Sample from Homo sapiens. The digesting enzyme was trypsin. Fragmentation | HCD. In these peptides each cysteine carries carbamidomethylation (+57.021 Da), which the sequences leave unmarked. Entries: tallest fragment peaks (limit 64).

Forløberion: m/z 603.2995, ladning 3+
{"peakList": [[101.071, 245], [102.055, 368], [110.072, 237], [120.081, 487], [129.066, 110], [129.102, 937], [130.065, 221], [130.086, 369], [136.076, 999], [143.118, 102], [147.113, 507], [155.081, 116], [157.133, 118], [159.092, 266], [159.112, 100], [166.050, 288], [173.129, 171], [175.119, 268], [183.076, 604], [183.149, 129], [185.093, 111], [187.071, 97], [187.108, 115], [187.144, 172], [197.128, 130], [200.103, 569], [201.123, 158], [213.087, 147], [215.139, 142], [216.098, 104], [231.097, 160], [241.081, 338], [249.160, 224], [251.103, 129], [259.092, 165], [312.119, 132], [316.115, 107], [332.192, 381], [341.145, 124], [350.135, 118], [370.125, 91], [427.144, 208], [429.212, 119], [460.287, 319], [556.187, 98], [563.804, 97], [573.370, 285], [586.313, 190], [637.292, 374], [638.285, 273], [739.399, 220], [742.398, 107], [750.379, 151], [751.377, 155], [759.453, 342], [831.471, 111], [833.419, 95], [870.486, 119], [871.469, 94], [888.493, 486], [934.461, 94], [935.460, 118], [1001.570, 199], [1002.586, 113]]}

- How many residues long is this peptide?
  Number of residues: 15.

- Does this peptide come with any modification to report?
  No, nothing to report.

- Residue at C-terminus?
  Lysine, symbol K.

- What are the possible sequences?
  AQEEADYIEWLKGQK - confident, 99%

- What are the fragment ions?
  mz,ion
101.071,immonium Q
102.055,immonium E
129.102,y(1)-H2O
130.086,y(1)-NH3
136.076,immonium Y
147.113,y(1)
159.092,immonium W
183.076,b(2)-NH3
200.103,b(2)
312.119,b(3)-NH3
316.115,internal EAD
332.192,y(3)
350.135,internal ADY
429.212,internal IEW
460.287,y(4)
573.370,y(5)
759.453,y(6)
870.486,y(7)-H2O
871.469,y(7)-NH3
888.493,y(7)
1001.570,y(8)

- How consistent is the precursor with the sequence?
  With a calculated m/z of 603.3002, the error comes to -1.2 ppm.

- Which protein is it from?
  Protein KRI1 homolog (KRI1, Q8N9T8), residues 196 to 210.

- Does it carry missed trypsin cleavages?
  1 missed: after K12.